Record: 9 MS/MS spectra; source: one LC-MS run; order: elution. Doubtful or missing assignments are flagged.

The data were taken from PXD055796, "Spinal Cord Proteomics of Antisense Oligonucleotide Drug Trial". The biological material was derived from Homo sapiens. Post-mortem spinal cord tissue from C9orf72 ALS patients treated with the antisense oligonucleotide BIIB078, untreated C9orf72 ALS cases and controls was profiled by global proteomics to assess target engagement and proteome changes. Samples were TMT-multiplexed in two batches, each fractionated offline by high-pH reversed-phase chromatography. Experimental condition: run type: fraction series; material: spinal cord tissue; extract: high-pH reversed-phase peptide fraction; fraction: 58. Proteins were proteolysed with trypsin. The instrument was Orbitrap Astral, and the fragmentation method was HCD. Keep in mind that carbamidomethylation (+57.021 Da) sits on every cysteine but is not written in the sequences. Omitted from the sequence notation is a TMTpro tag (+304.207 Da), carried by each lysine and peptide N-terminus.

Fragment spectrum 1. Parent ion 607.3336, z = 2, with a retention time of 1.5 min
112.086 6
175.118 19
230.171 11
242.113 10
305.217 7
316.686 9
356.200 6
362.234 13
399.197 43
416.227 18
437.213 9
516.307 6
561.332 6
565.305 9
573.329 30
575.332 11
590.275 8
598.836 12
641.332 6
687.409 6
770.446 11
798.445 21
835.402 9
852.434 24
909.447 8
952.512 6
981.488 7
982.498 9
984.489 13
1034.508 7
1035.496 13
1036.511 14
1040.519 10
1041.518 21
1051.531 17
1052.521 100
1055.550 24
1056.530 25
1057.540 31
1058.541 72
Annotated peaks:
ion	m/z
y4-NH3+	399.197
b4+	573.329
y9+	852.434
b6+	798.445
y1+	175.118
y4+	416.227
b1+	362.234
a6+	770.446
internal-PGS	242.113
y9-NH3+	835.402
internal-PGGPQ	437.213
y6+	641.332
b8+	952.512
imm. R-NH3	112.086
b3+	516.307
Best hit: GPGGPQPGSR
Match confidence: 99%
Molecular formula: C45[13C]7H85N15[15N]2O16
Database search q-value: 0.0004
Protein's organism: Homo sapiens

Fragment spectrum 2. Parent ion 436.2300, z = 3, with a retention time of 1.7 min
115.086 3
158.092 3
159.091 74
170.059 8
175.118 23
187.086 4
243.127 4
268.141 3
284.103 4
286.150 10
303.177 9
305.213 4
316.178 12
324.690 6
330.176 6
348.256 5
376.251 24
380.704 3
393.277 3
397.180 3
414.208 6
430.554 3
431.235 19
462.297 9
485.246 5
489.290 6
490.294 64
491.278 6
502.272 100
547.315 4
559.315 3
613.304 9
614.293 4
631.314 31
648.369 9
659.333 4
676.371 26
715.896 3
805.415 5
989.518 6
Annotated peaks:
ion	m/z
y4+	502.272
imm. W	159.091
b2+	490.294
y5+	631.314
b3+	676.371
b1+	376.251
y1+	175.118
y3+	431.235
y2-NH3+	286.150
a2+	462.297
y5-H2O+	613.304
y2+	303.177
y3-NH3+	414.208
b4+	805.415
y4-NH3+	485.246
a1+	348.256
y4-NH3++	243.127
tag ion	305.213
y5-NH3+	614.293
precursor-NH3+++	430.554
y1-NH3+	158.092
Best hit: ANWEAQQR
Match confidence: 99%
Molecular formula: C50[13C]7H88N16[15N]2O17
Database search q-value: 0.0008
Protein's organism: Homo sapiens

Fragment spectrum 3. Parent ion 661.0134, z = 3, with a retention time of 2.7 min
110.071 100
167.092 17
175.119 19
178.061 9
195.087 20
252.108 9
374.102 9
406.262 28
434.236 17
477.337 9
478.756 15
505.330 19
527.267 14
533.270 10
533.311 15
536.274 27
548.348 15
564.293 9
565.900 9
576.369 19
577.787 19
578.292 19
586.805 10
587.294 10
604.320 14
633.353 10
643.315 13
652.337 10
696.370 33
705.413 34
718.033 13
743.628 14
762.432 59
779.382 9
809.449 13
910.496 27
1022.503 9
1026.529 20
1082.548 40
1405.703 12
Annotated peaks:
ion	m/z
imm. H	110.071
b5+	762.432
y10+	1082.548
b4+	705.413
y6+	696.370
b1+	406.262
b8++	536.274
y8+	910.496
internal-GH	195.087
b3+	576.369
y1+	175.119
b9-H2O++ M+1	578.292
b2+	505.330
b9-H2O++	577.787
y4+	434.236
internal-GH-CO	167.092
y5+	533.311
b7++	478.756
b8-H2O++	527.267
y7+	809.449
y10-NH3++	533.270
b9++	586.805
internal-GHG	252.108
a2+	477.337
y15-H2O++	779.382
Best hit: TVAEGHGDTLYVGTTR
Match confidence: 99%
Molecular formula: C79[13C]7H138N22[15N]2O29
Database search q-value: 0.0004
Protein's organism: Homo sapiens

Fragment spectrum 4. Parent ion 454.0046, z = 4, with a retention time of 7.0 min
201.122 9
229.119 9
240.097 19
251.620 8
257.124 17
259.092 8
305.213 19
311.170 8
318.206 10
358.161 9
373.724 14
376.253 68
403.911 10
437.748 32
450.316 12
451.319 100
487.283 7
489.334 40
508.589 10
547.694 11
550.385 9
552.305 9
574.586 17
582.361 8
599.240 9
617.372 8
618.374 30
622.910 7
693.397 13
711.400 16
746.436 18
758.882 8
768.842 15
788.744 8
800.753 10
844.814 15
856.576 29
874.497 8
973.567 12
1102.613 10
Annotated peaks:
ion	m/z
y1+	451.319
b1+	376.253
b2+	489.334
b3+	618.374
tag ion	305.213
b4+	746.436
internal-QQ	257.124
y3+	711.400
y3-H2O+	693.397
b6+	973.567
b7+	1102.613
internal-VEE	358.161
internal-VE-CO	201.122
internal-VE	229.119
y2+	582.361
internal-EE	259.092
b5+	874.497
Best hit: ALEQQVEEMK
Match confidence: 99%
Molecular formula: C66[13C]14H135N15[15N]4O25S
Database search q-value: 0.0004
Protein's organism: Homo sapiens

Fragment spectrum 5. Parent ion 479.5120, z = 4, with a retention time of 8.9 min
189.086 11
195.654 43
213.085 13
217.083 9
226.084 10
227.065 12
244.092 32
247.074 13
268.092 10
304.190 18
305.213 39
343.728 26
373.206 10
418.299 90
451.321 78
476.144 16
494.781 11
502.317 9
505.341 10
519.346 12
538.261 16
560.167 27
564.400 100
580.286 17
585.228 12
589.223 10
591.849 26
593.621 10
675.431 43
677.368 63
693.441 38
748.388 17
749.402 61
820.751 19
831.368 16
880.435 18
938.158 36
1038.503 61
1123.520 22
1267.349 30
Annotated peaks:
ion	m/z
y2+	564.400
b1+	418.299
y1+	451.321
b4+	749.402
y3-H2O+	675.431
tag ion	305.213
y3+	693.441
internal-DQ	244.092
b7+	1123.520
b5+	880.435
internal-DM	247.074
b2+	519.346
internal-TD-CO	189.086
internal-TD	217.083
Best hit: ITDDMDQVELK
Match confidence: 99%
Molecular formula: C70[13C]14H141N15[15N]4O28S
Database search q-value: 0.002
Protein's organism: Homo sapiens

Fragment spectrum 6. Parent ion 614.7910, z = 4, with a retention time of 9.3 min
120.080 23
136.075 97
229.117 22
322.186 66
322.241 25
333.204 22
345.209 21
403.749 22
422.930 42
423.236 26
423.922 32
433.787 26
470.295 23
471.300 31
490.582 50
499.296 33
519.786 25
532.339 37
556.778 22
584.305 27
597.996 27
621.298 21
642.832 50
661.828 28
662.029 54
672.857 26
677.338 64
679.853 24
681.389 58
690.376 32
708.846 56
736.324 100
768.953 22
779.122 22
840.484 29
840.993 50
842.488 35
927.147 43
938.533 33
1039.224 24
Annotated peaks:
ion	m/z
y6+	736.324
imm. Y	136.075
y2+	322.186
b9++	642.832
b2+	499.296
a2+	471.300
internal-PPLEF	584.305
imm. F	120.080
b5++	403.749
y5+	621.298
Best hit: GHPPLEFSDCYLDSPDFR
Match confidence: 90%
Molecular formula: C104[13C]7H159N25[15N]2O34S
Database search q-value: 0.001
Protein's organism: Homo sapiens

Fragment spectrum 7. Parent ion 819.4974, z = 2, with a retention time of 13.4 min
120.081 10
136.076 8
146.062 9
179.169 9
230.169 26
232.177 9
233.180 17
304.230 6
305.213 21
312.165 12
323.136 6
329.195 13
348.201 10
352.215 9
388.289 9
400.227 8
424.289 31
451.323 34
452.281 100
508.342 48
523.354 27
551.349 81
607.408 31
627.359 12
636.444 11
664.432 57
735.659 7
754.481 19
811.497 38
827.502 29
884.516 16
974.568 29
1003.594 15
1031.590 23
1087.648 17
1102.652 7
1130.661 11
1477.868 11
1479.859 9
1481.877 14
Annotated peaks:
ion	m/z
b1+	452.281
b2+	551.349
b3+	664.432
y2+	508.342
y5+	811.497
y1+	451.323
y3+	607.408
a1+	424.289
y6+	974.568
b4+	827.502
a2+	523.354
b6+	1031.590
tag ion	305.213
y4+	754.481
y7+	1087.648
b5+	884.516
a6+	1003.594
b7+	1130.661
a3+	636.444
imm. F	120.081
imm. Y	136.076
Best hit: FVLYGFVGK
Match confidence: 99%
Molecular formula: C69[13C]14H126N12[15N]4O17
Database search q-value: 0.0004
Protein's organism: Homo sapiens

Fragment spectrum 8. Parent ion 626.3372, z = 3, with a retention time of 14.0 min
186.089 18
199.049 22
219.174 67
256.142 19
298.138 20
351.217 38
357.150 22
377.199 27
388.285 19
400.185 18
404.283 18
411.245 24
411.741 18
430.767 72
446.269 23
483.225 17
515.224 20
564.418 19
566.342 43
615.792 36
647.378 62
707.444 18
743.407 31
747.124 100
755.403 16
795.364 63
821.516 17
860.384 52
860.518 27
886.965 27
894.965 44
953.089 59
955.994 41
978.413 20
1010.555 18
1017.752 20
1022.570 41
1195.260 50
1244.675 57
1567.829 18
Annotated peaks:
ion	m/z
b3+	647.378
b9+	1244.675
b1+	404.283
Best hit: VNEVIVGNDQLMEI
Match confidence: 60%
Not ruled out: something unlisted (confidence 40%)

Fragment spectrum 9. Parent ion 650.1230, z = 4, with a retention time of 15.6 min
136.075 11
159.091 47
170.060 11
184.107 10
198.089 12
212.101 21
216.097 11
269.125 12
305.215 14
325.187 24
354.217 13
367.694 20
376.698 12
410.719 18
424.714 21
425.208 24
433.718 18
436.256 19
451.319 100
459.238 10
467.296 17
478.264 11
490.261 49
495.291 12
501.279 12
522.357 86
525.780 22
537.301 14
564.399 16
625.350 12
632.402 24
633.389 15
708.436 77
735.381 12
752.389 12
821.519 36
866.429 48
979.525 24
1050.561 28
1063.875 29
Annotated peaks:
ion	m/z
y1+	451.319
y2+	522.357
y3+	708.436
b5+	866.429
imm. W	159.091
y4+	821.519
b7+	1050.561
internal-PNL	325.187
b6+	979.525
internal-PN	212.101
b1+	436.256
tag ion	305.215
b2+	537.301
internal-GPN	269.125
internal-TN-H2O	198.089
b4+	752.389
internal-TN	216.097
internal-PN-CO	184.107
Best hit: MTNTNLAVVFGPNLLWAK
Match confidence: 99%
Molecular formula: C108[13C]14H195N25[15N]4O30S
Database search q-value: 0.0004
Protein's organism: Homo sapiens